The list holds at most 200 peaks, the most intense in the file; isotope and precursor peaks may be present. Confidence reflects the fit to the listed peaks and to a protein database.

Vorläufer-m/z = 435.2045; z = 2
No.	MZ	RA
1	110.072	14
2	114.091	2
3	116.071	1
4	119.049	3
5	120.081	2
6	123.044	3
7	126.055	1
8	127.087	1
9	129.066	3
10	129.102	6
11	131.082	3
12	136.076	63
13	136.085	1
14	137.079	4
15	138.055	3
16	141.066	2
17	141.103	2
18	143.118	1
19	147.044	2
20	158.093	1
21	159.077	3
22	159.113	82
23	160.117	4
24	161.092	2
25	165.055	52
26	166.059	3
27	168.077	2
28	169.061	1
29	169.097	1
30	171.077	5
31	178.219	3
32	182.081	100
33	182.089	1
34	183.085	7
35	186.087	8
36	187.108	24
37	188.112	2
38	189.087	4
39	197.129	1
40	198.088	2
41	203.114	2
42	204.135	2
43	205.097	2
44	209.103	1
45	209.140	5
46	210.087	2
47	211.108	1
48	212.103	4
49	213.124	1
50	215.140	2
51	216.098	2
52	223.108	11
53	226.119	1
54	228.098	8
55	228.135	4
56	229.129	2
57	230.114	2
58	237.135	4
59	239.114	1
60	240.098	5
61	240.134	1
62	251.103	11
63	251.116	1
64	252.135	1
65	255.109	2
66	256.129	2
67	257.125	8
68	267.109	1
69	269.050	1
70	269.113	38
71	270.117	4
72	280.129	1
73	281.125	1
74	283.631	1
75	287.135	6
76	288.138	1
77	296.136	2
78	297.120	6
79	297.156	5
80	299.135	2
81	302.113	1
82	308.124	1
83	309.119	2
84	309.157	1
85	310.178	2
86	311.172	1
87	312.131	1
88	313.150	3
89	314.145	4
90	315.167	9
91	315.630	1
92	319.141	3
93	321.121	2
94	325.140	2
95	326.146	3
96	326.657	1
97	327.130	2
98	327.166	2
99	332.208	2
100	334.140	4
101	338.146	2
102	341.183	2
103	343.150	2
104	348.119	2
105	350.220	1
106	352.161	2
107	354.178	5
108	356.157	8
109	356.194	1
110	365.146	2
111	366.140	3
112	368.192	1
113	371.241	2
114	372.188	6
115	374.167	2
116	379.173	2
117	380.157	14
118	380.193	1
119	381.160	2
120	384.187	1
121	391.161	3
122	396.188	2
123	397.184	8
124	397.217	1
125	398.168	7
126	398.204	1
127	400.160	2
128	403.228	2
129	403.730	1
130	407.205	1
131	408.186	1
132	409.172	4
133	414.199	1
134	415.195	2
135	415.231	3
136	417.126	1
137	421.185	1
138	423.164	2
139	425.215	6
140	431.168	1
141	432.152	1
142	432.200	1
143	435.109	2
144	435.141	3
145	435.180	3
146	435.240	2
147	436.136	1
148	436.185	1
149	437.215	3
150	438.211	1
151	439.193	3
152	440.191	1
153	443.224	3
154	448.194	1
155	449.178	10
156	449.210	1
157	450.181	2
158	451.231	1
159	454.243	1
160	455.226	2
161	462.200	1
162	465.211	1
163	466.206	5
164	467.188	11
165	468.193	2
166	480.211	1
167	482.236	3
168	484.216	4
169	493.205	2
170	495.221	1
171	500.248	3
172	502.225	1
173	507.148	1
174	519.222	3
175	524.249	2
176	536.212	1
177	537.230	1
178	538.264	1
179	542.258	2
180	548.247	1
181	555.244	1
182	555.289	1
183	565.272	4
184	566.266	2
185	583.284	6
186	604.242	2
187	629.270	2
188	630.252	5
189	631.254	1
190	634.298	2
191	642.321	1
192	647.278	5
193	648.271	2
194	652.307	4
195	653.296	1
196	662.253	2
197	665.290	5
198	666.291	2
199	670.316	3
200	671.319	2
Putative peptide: SVQGAGTSY
Assignment confidence: firm
Mods: none; Precursor error: +2.1 ppm; Backbone bonds with an ion: 7 of 8; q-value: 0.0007; Protein: CASP8 and FADD-like apoptosis regulator (CFLAR, O15519); Residues: 174-182; Neutral mass: 868.394 Da; Order not fixed by the main ion series: S1-V2
Peaks accounted for: 182.081 [y1]; 159.113 [a2]; 136.076 [Y immonium]; 269.113 [y2]; 187.108 [b2]; 251.103 [y2-H2O]; 315.167 [b3]; 257.125 [int(QGA)]; 186.087 [int(QG)]; 183.085 [y1 iso1]; 425.215 [b5-H2O]; 372.188 [b4]; 583.284 [b7-H2O]; 287.135 [int(GAGT)]; 354.178 [b4-H2O]; 297.156 [b3-H2O]; 171.077 [int(TS-H2O)]; 665.290 [y7-H2O]; 270.117 [y2 iso1]; 409.172 [y4-H2O]; 212.103 [int(AGT-H2O)]; 137.079 [Y immonium iso1]; 189.087 [int(TS)]; 314.145 [int(QGAG)]; 228.135 [int(VQ)]; 160.117 [a2 iso1]; 415.231 [a5]; 443.224 [b5]; 159.077 [int(GT)]; 670.316 [b8-H2O]; 129.066 [int(GA)]; 482.236 [b6-H2O]; 500.248 [b6]; 131.082 [int(GT-CO)]; 141.066 [int(GT-H2O)]; 188.112 [b2 iso1]; 666.291 [y7-H2O iso1]; 230.114 [int(AGT)]; 161.092 [int(TS-CO)]; 671.319 [b8-H2O iso1]; 356.194 [int(VQGA)]; 555.244 [y6]; 480.211 [y5-H2O]; 537.230 [y6-H2O]; 158.093 [int(QG-CO)]; 288.138 [int(GAGT) iso1]; 169.097 [b2-H2O]

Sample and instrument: The sample material stems from Homo sapiens. Experimental condition: extract: HLA-I bound peptides (immunoprecipitation). Keep in mind that nobody digested this sample with a protease before measuring it. Spectra were recorded on Orbitrap Fusion Lumos using HCD fragmentation.